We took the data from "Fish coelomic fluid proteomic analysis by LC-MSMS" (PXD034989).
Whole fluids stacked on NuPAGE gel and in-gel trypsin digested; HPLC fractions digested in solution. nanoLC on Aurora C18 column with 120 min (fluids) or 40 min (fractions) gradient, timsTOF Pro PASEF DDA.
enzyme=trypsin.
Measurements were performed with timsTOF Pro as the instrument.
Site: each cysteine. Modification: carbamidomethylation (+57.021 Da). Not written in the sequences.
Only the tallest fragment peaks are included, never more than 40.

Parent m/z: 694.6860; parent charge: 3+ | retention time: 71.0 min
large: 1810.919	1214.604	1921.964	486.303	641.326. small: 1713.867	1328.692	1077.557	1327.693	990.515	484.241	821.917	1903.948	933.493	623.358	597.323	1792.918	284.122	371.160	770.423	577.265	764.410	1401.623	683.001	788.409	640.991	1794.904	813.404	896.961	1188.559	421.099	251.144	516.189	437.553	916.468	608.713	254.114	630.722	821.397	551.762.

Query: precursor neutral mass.
M = (m/z − 1.00728) × 3 = 2081.036 Da.

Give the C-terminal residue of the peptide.
R, that is, arginine.

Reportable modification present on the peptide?
Yes. The peptide carries the following: acetylation on the N-terminus.

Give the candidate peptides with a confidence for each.
1. [Acetyl]-TQPADSILHSGYFHPTLR (99%)

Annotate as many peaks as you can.
486.303 y4
623.358 y5 +H
770.423 y6 +F
933.493 y7 +Y
990.515 y8 +G
1077.557 y9 +S
1214.604 y10 +H
1327.693 y11 +L
764.410 y13++ +SI
821.917 y14++ +D
1713.867 y15 +A
1810.919 y16 +P
916.468 y7-NH3
813.404 y14-NH3++
1792.918 y16-H2O
896.961 y16-H2O++
1921.964 y17-NH3
254.114 b2-H2O
284.122 PAD internal
484.241 PADSI internal
597.323 PADSIL internal
1328.692 y11 13C

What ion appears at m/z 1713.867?
The signal at m/z 1713.867 corresponds to y15, namely the last 15 residues (ADSILHSGYFHPTLR), charge 1+.